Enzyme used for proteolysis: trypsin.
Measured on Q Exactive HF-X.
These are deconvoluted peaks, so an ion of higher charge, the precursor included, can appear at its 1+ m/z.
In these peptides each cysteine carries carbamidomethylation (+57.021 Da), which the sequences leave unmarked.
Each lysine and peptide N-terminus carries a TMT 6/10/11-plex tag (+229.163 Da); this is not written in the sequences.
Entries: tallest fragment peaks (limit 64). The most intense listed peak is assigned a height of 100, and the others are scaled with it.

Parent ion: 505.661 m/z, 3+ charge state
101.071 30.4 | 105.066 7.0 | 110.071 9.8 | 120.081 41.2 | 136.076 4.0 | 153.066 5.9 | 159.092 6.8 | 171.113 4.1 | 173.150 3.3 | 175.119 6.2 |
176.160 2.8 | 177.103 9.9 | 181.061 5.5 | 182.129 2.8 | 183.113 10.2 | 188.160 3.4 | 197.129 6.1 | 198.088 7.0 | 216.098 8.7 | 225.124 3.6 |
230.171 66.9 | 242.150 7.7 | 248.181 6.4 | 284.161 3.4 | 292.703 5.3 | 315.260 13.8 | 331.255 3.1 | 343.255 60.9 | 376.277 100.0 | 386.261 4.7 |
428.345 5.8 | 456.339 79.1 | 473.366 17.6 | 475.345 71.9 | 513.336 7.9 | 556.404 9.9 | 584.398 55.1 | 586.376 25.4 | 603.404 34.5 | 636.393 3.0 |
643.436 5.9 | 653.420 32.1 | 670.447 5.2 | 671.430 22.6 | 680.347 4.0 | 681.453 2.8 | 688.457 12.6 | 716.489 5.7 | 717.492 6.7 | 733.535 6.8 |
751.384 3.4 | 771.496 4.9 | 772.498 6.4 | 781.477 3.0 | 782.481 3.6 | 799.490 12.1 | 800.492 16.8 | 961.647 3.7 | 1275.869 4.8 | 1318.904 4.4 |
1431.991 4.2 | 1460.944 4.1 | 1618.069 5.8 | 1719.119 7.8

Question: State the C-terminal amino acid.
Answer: K (lysine).

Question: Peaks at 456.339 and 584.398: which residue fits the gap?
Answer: gap=128.059; residue=glutamine (Q); residue mass=128.059

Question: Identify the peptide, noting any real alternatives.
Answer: LLQSQLQVK, 99%

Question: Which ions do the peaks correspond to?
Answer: 376.277 = y1+ +K, 475.345 = y2+ +V, 603.404 = y3+ +Q, 716.489 = y4+ +L, 343.255 = b1+ +L, 456.339 = b2+ +L, 584.398 = b3+ +Q, 671.430 = b4+ +S, 799.490 = b5+ +Q, 586.376 = y3-NH3+, 653.420 = b4-H2O+, 781.477 = b5-H2O+, 315.260 = a1+, 428.345 = a2+, 556.404 = a3+, 643.436 = a4+, 771.496 = a5+, 198.088 = QS-H2O internal, 216.098 = QS internal, 242.150 = LQ internal, 101.071 = Q immonium, 230.171 = tag ion

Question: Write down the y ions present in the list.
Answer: y1, y2, y3 and y4.

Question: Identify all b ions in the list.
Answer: b1, b2, b3, b4 and b5.

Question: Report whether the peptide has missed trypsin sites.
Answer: The peptide contains none.